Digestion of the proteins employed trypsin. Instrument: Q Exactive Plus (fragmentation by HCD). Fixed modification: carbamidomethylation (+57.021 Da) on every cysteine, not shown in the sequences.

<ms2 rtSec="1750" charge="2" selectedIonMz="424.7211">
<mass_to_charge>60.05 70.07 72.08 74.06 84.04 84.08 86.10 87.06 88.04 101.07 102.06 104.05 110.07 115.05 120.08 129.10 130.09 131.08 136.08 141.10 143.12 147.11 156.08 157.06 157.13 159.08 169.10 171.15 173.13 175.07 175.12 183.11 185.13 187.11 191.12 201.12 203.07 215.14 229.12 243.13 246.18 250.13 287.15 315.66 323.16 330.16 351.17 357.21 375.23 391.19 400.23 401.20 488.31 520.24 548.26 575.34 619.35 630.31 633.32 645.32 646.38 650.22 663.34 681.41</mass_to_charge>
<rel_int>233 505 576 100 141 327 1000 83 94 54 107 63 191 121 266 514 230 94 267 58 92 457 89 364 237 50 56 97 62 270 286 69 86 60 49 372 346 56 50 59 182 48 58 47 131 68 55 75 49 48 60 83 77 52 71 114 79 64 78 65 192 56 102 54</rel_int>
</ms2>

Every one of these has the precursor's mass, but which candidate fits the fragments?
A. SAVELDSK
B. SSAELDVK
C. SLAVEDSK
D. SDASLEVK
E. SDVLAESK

D: SDASLEVK. The b and y ions that match come to 2 for A, 3 for B, 2 for C, 7 for D and 3 for E.

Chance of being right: 99%
Assigned peaks: {"60.05": "a1+", "72.08": "imm(V)", "84.04": "imm(E-H2O)", "84.08": "imm(K-NH3)", "86.10": "imm(L/I)", "88.04": "imm(D)", "102.06": "imm(E)", "129.10": "y1-H2O+", "130.09": "y1-NH3+", "147.11": "y1+", "175.07": "a2+", "203.07": "b2+", "246.18": "y2+", "330.16": "internal-SLE", "357.21": "y3-H2O+", "375.23": "y3+", "401.20": "internal-ASLE", "488.31": "y4+", "575.34": "y5+", "646.38": "y6+"}